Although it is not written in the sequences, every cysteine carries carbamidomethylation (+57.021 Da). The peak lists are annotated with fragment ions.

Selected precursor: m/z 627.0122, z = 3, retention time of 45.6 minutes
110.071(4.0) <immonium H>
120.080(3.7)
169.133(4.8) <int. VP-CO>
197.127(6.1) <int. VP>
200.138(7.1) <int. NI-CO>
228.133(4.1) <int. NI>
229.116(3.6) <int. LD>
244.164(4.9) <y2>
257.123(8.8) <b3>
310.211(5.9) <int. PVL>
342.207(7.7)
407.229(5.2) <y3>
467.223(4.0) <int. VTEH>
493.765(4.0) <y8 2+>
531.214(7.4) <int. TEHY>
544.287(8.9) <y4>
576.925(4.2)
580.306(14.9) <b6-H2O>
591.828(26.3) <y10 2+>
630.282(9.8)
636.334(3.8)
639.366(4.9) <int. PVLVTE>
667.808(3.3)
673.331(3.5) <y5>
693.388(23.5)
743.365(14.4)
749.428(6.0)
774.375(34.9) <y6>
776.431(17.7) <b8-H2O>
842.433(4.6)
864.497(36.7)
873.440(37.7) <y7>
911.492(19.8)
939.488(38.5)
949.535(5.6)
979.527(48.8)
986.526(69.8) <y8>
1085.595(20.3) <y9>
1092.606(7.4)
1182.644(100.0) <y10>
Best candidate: AANILDVPVLVTEHYPK (0.98)
Theoretical neutral mass: 1878.0251 Da; Order not shown by the fragments: A1-N3, I4-V7, P16-K17

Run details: The sample derives from Polytomella sp. SAG 198.80. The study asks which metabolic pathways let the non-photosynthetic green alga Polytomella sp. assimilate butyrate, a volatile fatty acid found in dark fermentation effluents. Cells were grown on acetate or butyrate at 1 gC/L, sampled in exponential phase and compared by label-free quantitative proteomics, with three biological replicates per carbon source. Sample conditions: strain: SAG 198.80; material: cells; medium: HAP medium with acetate (1 gC/L); time: exponential growth phase. The proteins were cleaved with trypsin. The spectra were recorded on Q Exactive HF.